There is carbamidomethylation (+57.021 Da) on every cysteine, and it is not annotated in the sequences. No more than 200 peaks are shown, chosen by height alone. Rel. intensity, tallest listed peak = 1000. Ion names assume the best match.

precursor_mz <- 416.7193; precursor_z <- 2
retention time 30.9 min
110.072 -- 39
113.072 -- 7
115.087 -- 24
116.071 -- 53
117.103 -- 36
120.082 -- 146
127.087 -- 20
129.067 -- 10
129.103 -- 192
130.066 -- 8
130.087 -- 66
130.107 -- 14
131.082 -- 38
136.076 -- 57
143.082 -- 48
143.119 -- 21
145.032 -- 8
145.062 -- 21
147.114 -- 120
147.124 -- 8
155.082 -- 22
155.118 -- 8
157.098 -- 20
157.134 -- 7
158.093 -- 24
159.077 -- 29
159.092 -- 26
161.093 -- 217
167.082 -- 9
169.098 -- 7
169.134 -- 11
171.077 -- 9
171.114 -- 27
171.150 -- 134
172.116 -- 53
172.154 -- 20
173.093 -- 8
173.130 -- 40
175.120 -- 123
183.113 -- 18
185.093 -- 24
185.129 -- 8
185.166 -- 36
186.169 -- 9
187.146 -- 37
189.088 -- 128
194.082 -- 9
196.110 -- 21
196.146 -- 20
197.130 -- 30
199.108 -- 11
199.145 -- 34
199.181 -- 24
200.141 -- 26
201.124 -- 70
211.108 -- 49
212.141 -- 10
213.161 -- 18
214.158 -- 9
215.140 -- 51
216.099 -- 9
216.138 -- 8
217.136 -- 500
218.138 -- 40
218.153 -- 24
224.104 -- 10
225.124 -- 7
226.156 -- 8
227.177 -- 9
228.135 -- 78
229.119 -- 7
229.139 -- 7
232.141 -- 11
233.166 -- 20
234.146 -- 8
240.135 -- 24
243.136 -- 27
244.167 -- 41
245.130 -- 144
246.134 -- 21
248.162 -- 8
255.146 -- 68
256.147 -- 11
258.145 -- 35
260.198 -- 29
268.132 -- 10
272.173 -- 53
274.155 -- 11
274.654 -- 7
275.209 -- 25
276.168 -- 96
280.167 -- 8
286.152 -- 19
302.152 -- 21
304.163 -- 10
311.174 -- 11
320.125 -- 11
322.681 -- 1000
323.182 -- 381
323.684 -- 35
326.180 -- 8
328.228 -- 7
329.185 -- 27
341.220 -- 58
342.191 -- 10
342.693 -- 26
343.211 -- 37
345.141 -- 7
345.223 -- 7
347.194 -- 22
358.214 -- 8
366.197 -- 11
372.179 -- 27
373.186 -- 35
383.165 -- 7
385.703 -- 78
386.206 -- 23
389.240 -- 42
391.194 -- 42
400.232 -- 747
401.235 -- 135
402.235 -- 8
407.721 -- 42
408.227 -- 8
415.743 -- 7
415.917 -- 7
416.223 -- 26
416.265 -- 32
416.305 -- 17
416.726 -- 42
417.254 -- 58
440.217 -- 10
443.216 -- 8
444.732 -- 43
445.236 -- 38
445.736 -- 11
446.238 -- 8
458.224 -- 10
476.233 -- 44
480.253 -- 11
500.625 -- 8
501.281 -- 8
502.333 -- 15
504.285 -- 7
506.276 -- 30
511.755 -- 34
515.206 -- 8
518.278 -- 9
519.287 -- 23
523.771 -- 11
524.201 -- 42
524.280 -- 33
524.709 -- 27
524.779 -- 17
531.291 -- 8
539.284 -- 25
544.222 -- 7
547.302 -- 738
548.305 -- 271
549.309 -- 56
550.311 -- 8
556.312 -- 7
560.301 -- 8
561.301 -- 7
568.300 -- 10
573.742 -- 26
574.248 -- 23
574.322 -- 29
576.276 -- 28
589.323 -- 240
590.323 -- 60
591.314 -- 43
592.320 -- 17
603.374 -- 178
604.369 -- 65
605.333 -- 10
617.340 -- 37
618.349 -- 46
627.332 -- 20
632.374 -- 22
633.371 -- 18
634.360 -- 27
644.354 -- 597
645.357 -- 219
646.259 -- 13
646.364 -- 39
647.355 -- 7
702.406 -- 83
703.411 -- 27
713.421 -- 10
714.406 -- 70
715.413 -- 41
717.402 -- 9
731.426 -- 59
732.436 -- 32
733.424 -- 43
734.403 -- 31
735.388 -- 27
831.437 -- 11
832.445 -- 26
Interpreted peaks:
| m/z | ion |
|---|---|
| 120.082 | Imm-F |
| 129.067 | GA internal |
| 157.098 | SP-CO internal |
| 158.093 | y1-NH3 |
| 161.093 | a2 |
| 167.082 | SP-H2O internal |
| 169.098 | AP internal |
| 171.077 | b2-H2O |
| 175.120 | y1 |
| 185.093 | SP internal |
| 189.088 | b2 |
| 217.136 | PF-CO internal |
| 218.138 | PF-CO internal M+1 |
| 245.130 | PF internal |
| 246.134 | PF internal M+1 |
| 255.146 | y2-NH3 |
| 256.147 | y2-NH3 M+1 |
| 258.145 | a3 |
| 268.132 | b3-H2O |
| 272.173 | y2 |
| 274.155 | y5²⁺ |
| 274.654 | y5²⁺ M+1 |
| 302.152 | PFG internal |
| 322.681 | y6²⁺ |
| 323.182 | y6²⁺ M+1 |
| 323.684 | y6²⁺ M+2 |
| 326.180 | y3-NH3 |
| 343.211 | y3 |
| 366.197 | y7²⁺ |
| 373.186 | PFGA internal |
| 400.232 | y4 |
| 401.235 | y4 M+1 |
| 402.235 | y4 M+2 |
| 407.721 | precursor-H2O²⁺ |
| 547.302 | y5 |
| 548.305 | y5 M+1 |
| 549.309 | y5 M+2 |
| 550.311 | y5 M+3 |
| 627.332 | y6-NH3 |
| 644.354 | y6 |
| 645.357 | y6 M+1 |
| 646.364 | y6 M+2 |
Plausible peptides:
1) TSPFGAPR (0.99)
Mods: none | Elemental formula: C37H57N11O11 | Precursor mass error: +0.2 ppm | Backbone bonds with an ion: 7 of 7 | Source protein: NBPF family member NBPF3 (NBPF3, Q9H094) | Organism: Homo sapiens

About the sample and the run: Species: Homo sapiens. These are HCD spectra.